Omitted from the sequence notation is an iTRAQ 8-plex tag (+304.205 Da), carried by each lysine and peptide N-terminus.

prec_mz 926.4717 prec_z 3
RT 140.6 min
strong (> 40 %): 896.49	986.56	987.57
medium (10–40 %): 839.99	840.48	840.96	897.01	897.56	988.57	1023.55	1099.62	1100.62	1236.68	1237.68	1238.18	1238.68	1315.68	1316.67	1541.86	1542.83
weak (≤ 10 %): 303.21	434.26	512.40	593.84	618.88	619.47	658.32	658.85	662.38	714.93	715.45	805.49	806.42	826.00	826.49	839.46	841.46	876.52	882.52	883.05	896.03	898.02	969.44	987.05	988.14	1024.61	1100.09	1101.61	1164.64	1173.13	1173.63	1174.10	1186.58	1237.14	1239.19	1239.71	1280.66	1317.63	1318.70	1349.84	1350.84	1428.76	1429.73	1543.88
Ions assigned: 303.21 [y2], 662.38 [y5], 986.56 [y8], 1099.62 [y9], 1236.68 [y10], 618.88 [y10++], 1349.84 [y11], 987.05 [y16++], 434.26 [b1], 805.49 [b4], 876.52 [b5], 1023.55 [b6], 1186.58 [b7], 1315.68 [b8], 1428.76 [b9], 1541.86 [b10], 839.99 [b11++], 896.49 [b12++], 1173.63 [b17++], 1238.18 [b18++], 658.32 [b8++ or y16+++], 806.42 [b4 13C], 1024.61 [b6 13C], 1316.67 [b8 13C], 1350.84 [y11 13C], 1429.73 [b9 13C], 1542.83 [b10 13C]
Candidates, best first:
1) EQQN(deam)AFYEILHLPNLTEEQR (0.55)
2) EQQ(deam)NAFYEILHLPNLTEEQR (0.25)
3) EQ(deam)QNAFYEILHLPNLTEEQR (0.20)
The fragments leave the site open.
Protein: Immunoglobulin G-binding protein A (spa, P38507) | Residues: 277-296

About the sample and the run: The sample was obtained from Mus musculus. Sample details: strain: Ht22; material: cells; extract: PI3K p85 immunoprecipitate; mixed channels: astrocyte conditioned media x3, cell-free media x3, blocking-peptide negative control. The proteins were cleaved with trypsin. Setup: Orbitrap Fusion, CID. Low-resolution MS/MS; allow 0.5 m/z on fragment masses.